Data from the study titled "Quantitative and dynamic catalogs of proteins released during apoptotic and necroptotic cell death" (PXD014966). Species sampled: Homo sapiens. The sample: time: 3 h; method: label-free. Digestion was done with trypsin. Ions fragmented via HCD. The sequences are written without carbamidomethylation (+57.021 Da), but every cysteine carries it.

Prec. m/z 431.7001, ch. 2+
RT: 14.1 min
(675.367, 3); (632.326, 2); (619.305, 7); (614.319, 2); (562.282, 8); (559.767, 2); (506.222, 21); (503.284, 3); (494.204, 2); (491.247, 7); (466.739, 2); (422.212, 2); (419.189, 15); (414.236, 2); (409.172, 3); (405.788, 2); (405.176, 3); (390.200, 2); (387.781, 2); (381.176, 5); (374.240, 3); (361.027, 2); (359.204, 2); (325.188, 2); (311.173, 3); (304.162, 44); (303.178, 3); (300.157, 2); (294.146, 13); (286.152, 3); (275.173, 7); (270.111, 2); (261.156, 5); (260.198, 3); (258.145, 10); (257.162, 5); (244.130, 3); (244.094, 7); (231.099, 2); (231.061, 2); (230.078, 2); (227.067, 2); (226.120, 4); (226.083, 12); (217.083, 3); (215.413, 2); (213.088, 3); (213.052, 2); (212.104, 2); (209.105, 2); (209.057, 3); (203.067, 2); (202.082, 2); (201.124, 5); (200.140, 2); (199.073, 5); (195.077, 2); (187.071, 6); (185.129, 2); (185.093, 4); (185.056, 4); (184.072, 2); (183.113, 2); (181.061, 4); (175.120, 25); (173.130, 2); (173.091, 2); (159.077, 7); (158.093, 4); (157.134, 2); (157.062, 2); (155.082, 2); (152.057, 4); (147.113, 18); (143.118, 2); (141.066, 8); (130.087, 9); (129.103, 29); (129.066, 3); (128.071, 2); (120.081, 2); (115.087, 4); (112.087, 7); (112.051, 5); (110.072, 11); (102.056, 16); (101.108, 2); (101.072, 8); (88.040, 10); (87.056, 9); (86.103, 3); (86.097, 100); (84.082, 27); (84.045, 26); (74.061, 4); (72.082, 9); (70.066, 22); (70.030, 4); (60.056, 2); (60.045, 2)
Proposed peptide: ENLSDER
P(correct): 99%
Mods: none | Formula: C33H55N11O16 | Calculated monoisotopic mass: 861.3828 Da | Share of listed intensity explained: 45% | Bond coverage: 5 of 6 | Protein's organism: Homo sapiens | Precursor neutral mass: 861.386 Da | Residues whose order the peaks leave open: E1-N2
Fragment annotation: immonium L/I at 86.097; y(2) at 304.162; immonium E-H2O at 84.045; y(1) at 175.120; y(4) at 506.222; a(1) at 102.056; y(3) at 419.189; b(2)-H2O at 226.083; immonium D at 88.040; immonium N at 87.056; b(2) at 244.094; y(5) at 619.305; immonium R-NH3 at 112.087; y(1)-NH3 at 158.093; y(2)-H2O at 286.152; b(2)-NH3 at 227.067; immonium S at 60.045